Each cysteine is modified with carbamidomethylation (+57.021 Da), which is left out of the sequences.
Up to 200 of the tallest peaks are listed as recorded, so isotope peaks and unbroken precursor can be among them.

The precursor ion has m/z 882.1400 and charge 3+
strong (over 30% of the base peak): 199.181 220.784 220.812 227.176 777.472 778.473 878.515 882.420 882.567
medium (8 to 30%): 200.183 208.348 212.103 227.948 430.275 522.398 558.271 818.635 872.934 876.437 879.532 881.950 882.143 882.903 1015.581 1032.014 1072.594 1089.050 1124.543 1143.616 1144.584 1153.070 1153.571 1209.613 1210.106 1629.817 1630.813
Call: LLLENNANPNLATTAGHTPLHIAAR with a sodium ion in place of a proton (+21.982 Da) (unlocalised) [possible]
Matched peaks:
mz,ion
430.275,y4
777.472,y7 +PLH
878.515,y8 +T
1015.581,y9 +H
1072.594,y10 +G
1143.616,y11 +A
1153.070,y22++
1209.613,y23++ +L
227.176,b2 +LL
1629.817,b16
199.181,a2
212.103,NP internal
200.183,a2 iso1
778.473,y7 iso1
1153.571,y22++ iso1
1210.106,y23++ iso1
1630.813,b16 iso1

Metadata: The protease here was trypsin. MS instrument: Q Exactive HF | fragmentation: HCD.